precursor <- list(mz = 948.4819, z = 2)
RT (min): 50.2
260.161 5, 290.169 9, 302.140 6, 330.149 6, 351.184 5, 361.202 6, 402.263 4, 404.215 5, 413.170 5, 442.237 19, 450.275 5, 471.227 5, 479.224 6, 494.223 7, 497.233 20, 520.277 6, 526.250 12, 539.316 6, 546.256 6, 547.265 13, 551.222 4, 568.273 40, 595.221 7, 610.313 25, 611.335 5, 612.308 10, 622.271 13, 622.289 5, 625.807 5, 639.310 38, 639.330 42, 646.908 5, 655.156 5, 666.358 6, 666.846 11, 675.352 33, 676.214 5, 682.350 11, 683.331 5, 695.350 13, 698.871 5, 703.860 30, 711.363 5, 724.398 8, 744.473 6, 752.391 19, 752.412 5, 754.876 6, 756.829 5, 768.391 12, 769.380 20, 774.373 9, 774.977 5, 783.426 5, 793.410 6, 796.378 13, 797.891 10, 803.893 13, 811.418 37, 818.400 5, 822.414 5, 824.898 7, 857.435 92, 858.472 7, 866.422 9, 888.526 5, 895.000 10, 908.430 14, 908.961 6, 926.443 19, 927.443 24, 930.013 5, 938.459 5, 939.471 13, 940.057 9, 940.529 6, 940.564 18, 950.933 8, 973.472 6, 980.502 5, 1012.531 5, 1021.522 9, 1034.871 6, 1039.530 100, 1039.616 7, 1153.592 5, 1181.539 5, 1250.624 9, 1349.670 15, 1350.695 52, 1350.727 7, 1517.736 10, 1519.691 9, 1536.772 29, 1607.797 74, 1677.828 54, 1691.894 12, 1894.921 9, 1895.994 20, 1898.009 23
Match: LGPEEITADIPNVGEAALS - 99%
PTMs: none; Molecular formula: C82H134N20O31; Monoisotopic mass: 1894.9524 Da; Mass error: -1.7 ppm; Bonds covered: 10 of 18; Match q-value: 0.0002; Measured neutral mass: 1894.949 Da; Specificity: one end was not made by the enzyme; Residues whose order the peaks leave open: L1-E5, T7-A8, P11-N12, G14-E15, L18-S19
Labelled peaks: y3 = 290.169 | y4 = 361.202 | y6 = 547.265 | y9 = 857.435 | b5 = 526.250 | b6 = 639.330 | b8 = 811.418 | b9 = 926.443 | b10 = 1039.530 | b12 = 1250.624 | b13 = 1349.670 | b17 = 1677.828 | b8-H2O = 793.410 | b9-H2O = 908.430 | b10-H2O = 1021.522 | b15-H2O = 1517.736 | a6 = 611.335 | a8 = 783.426 | precursor-H2O++ = 939.471 | internal-PNVGE = 497.233 | internal-PNVGEA = 568.273

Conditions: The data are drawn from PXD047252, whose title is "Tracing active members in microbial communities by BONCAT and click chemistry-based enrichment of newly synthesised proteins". The study's record names Saccharomyces cerevisiae and Escherichia coli str. K-12 substr. W3110. Experimental condition: extract: newly synthesised protein eluate (amino acid-blocked streptavidin beads). The peptides result from digestion with trypsin. Data were collected on Bruker Daltonics timsTOF series.